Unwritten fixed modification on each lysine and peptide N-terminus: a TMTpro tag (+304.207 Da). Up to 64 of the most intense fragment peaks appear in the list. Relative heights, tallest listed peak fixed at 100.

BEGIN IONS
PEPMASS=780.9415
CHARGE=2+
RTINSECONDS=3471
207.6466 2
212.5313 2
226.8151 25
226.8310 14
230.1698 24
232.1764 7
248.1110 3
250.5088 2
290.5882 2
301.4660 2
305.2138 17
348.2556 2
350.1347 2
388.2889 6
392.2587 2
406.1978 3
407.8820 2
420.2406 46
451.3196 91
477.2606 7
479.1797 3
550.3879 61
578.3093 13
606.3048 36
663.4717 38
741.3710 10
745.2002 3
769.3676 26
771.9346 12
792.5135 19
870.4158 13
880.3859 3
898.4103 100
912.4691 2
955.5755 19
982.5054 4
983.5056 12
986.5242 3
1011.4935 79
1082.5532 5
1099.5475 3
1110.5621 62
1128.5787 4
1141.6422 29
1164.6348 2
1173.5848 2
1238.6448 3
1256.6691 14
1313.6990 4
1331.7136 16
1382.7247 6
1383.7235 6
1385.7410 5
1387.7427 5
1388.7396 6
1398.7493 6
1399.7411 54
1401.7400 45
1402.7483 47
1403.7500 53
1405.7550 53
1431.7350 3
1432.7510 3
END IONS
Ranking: {"N(+0.98)GEYEIVK": "99%"}
Formula: C58[13C]14H115N11[15N]4O22; Precursor mass error: -0.5 ppm; Matched intensity: 61%; Neutral mass: 1559.868 Da; Order taken from the database: none
Fragment assignments:
| m/z | ion |
|---|---|
| 305.2138 | whole tag |
| 350.1347 | int GEY |
| 406.1978 | int YEI |
| 420.2406 | b1+ |
| 451.3196 | y1+ |
| 477.2606 | b2+ |
| 479.1797 | int GEYE |
| 550.3879 | y2+ |
| 578.3093 | a3+ |
| 606.3048 | b3+ |
| 663.4717 | y3+ |
| 741.3710 | a4+ |
| 769.3676 | b4+ |
| 771.9346 | precursor-H2O++ |
| 792.5135 | y4+ |
| 870.4158 | a5+ |
| 898.4103 | b5+ |
| 955.5755 | y5+ |
| 983.5056 | a6+ |
| 1011.4935 | b6+ |
| 1110.5621 | b7+ |
| 1141.6422 | y7+ |

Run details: Peptides were produced with trypsin as the protease. Instrument = Orbitrap Fusion Lumos.